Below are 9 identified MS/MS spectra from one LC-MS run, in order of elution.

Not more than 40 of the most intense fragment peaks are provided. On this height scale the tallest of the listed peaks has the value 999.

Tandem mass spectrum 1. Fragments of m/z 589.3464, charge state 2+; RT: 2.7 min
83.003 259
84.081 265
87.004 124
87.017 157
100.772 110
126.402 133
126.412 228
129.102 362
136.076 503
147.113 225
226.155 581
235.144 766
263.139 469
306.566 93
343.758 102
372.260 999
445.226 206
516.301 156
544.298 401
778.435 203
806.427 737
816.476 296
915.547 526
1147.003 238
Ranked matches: {"VYVGHHIPKK": "90%"}
Ions assigned: 84.081 (K-NH3 immonium); 129.102 (y1-H2O); 136.076 (Y immonium); 147.113 (y1); 226.155 (int(PK)); 235.144 (a2); 263.139 (b2); 372.260 (y3); 445.226 (int(GHHI)); 516.301 (b9^2); 778.435 (a7); 806.427 (b7); 816.476 (y7); 915.547 (y8)

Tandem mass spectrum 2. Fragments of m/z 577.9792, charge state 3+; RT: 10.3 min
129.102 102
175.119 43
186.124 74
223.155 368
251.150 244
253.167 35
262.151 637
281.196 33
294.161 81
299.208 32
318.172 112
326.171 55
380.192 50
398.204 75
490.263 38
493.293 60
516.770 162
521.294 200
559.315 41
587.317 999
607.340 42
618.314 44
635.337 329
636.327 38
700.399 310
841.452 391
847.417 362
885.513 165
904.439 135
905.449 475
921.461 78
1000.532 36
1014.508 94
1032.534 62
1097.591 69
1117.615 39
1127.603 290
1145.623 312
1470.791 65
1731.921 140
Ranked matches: {"LRNHNPDGKLPLDSR": "99%"}
Ions assigned: 175.119 (y1); 186.124 (int(GK)); 253.167 (b2-NH3); 262.151 (y2); 294.161 (y5^2); 299.208 (int(GKL)); 318.172 (b5^2); 326.171 (int(PLD)); 398.204 (int(PDGK)); 490.263 (y4); 516.770 (b9^2); 521.294 (b4); 587.317 (y5); 607.340 (a5); 618.314 (b5-NH3); 635.337 (b5); 700.399 (y6); 847.417 (b7); 885.513 (y8); 904.439 (b8); 1032.534 (b9); 1097.591 (y10); 1117.615 (a10); 1127.603 (b10-H2O); 1145.623 (b10); 1470.791 (b13); 1731.921 (prec)

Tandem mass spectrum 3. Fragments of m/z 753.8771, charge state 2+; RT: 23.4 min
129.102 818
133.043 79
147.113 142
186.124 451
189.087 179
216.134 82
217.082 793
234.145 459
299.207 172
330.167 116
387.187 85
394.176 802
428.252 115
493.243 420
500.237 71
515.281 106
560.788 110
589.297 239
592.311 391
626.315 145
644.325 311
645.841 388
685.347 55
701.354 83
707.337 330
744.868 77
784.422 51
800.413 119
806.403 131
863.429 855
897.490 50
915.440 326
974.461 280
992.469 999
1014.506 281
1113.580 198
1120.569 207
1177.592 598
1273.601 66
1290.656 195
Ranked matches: {"SELGKEGVDVVC[Carbamidomethyl]SK": "99%"}
Ions assigned: 129.102 (y1-H2O); 133.043 (C(cam) immonium); 147.113 (y1); 186.124 (int(GK)); 189.087 (a2); 216.134 (y2-H2O); 217.082 (b2); 234.145 (y2); 299.207 (int(LGK)); 330.167 (b3); 387.187 (b4); 394.176 (y3); 428.252 (int(ELGK)); 493.243 (y4); 515.281 (b5); 560.788 (y10^2); 589.297 (y11^2); 592.311 (y5); 626.315 (b6-H2O); 644.325 (b6); 645.841 (y12^2); 701.354 (b7); 707.337 (y6); 744.868 (prec-H2O^2); 800.413 (b8); 806.403 (y7); 863.429 (y8); 915.440 (b9); 974.461 (y9-H2O); 992.469 (y9); 1014.506 (b10); 1113.580 (b11); 1120.569 (y10); 1177.592 (y11); 1273.601 (b12); 1290.656 (y12)

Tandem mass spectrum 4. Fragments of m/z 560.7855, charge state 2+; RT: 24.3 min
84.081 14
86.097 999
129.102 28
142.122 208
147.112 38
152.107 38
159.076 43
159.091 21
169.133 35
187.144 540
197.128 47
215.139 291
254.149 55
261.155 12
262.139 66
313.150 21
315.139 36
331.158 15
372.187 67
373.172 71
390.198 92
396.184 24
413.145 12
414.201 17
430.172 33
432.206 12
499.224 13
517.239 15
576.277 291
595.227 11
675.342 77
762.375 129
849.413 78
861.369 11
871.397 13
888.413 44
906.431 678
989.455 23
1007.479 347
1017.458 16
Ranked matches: {"ITGSSVWQDK": "99%"}
Ions assigned: 84.081 (K-NH3 immonium); 86.097 (L/I immonium); 129.102 (y1-H2O); 147.112 (y1); 159.076 (int(TG)); 159.091 (W immonium); 187.144 (a2); 197.128 (b2-H2O); 215.139 (b2); 254.149 (b3-H2O); 262.139 (y2); 331.158 (int(GSSV)); 372.187 (y3-H2O); 373.172 (y3-NH3); 390.198 (y3); 430.172 (int(WQD)); 576.277 (y4); 675.342 (y5); 762.375 (y6); 849.413 (y7); 888.413 (y8-H2O); 906.431 (y8); 1007.479 (y9)

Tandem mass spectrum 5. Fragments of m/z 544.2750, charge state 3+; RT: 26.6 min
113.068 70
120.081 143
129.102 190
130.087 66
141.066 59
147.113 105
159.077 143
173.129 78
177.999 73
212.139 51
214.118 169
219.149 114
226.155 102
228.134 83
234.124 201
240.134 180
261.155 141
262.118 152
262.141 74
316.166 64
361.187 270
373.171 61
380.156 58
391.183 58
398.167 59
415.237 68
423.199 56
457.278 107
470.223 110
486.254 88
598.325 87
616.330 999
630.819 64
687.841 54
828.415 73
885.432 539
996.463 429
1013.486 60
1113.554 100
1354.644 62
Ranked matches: {"GTVNFVQGPDPKEDK": "99%"}
Ions assigned: 120.081 (F immonium); 129.102 (y1-H2O); 130.087 (y1-NH3); 141.066 (b2-H2O); 147.113 (y1); 159.077 (b2); 214.118 (int(VN)); 226.155 (int(PK)); 228.134 (int(VQ)); 234.124 (int(NF-CO)); 240.134 (b3-H2O); 262.118 (int(NF)); 262.141 (y2); 361.187 (int(VNF)); 373.171 (y3-H2O); 391.183 (y3); 398.167 (int(QGPD)); 470.223 (int(DPKE)); 598.325 (y5-H2O); 616.330 (y5); 828.415 (y7); 885.432 (y8); 996.463 (y9-NH3); 1013.486 (y9)

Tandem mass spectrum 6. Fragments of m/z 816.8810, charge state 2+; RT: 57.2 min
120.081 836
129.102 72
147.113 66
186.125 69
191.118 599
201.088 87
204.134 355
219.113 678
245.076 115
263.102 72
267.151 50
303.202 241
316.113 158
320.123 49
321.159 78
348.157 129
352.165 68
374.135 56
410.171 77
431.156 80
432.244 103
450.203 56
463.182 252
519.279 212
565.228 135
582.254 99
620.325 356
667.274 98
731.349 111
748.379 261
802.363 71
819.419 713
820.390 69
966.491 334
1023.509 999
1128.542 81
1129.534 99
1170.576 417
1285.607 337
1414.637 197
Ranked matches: {"FAEDFGFAQTSEVGK": "99%"}
Ions assigned: 120.081 (F immonium); 129.102 (y1-H2O); 147.113 (y1); 186.125 (y2-H2O); 191.118 (a2); 201.088 (int(AE)); 204.134 (y2); 219.113 (b2); 245.076 (int(ED)); 263.102 (int(DF)); 303.202 (y3); 316.113 (int(AED)); 320.123 (int(DFG)); 348.157 (b3); 352.165 (int(FGF)); 432.244 (y4); 463.182 (b4); 519.279 (y5); 620.325 (y6); 667.274 (b6); 731.349 (y7-NH3); 748.379 (y7); 819.419 (y8); 966.491 (y9); 1023.509 (y10); 1170.576 (y11); 1285.607 (y12); 1414.637 (y13)

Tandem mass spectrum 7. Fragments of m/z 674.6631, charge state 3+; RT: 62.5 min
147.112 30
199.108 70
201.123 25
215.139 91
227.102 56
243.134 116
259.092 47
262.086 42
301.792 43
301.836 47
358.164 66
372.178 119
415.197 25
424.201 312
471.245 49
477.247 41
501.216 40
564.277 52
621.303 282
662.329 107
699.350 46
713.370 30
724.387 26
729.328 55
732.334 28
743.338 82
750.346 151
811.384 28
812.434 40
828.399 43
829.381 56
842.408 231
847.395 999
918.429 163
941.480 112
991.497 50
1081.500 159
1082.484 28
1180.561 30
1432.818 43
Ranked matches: {"LEEIEEVVYAPEGSGC[Carbamidomethyl]LK": "99%"}
Ions assigned: 147.112 (y1); 199.108 (int(PE-CO)); 215.139 (a2); 227.102 (int(PE)); 243.134 (b2); 259.092 (int(EE)); 372.178 (b3); 415.197 (y8-H2O^2); 424.201 (y8^2); 471.245 (int(IEEV)); 477.247 (y4); 501.216 (int(EEIE)); 564.277 (y5); 621.303 (y6); 732.334 (y7-H2O); 743.338 (b6); 750.346 (y7); 829.381 (y8-H2O); 842.408 (b7); 847.395 (y8); 918.429 (y9); 941.480 (b8); 1081.500 (y10); 1180.561 (y11)

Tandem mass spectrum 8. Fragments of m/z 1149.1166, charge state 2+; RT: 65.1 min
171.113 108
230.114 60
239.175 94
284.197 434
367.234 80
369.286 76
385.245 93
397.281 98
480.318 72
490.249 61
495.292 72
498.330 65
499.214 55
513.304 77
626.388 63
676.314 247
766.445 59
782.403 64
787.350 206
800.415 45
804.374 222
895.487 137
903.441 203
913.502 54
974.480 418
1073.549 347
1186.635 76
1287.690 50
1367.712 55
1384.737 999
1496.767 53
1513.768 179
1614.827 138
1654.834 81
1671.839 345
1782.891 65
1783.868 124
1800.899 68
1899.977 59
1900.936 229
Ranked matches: {"VAIITQGTEPTIVAVQGEDEVK": "99%"}
Ions assigned: 171.113 (b2); 230.114 (int(TQ)); 284.197 (b3); 369.286 (a4); 385.245 (int(TIVA)); 397.281 (b4); 480.318 (b5-H2O); 490.249 (y4); 498.330 (b5); 626.388 (b6); 676.314 (y6); 766.445 (b8-H2O); 787.350 (y7-NH3); 804.374 (y7); 895.487 (b9-H2O); 903.441 (y8); 913.502 (b9); 974.480 (y9); 1073.549 (y10); 1186.635 (y11); 1287.690 (y12); 1367.712 (y13-NH3); 1384.737 (y13); 1496.767 (y14-NH3); 1513.768 (y14); 1614.827 (y15); 1654.834 (y16-NH3); 1671.839 (y16); 1782.891 (y17-NH3); 1900.936 (y18)

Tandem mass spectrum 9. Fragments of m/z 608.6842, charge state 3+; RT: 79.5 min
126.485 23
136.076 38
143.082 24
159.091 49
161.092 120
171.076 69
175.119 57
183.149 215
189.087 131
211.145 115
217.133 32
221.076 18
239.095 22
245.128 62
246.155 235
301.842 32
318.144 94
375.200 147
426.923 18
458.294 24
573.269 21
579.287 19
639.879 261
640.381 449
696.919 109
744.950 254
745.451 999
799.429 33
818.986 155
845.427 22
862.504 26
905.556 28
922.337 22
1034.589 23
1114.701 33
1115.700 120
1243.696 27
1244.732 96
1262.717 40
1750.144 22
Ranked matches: {"TSFPLPILRPVLDEAR": "90%"}
Ions assigned: 161.092 (a2); 171.076 (b2-H2O); 175.119 (y1); 189.087 (b2); 246.155 (y2); 318.144 (b3-H2O); 375.200 (y3); 639.879 (y11^2); 744.950 (y13^2); 799.429 (y7)

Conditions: This one is from Sordaria macrospora. Sample details: strain: R19027 (wild type); genotype: wild type; genome: PRJNA391581; material: mycelium; time: 7 days; medium: BMM liquid medium; method: trypsin digestion, pH 8. Protease for the digest: trypsin.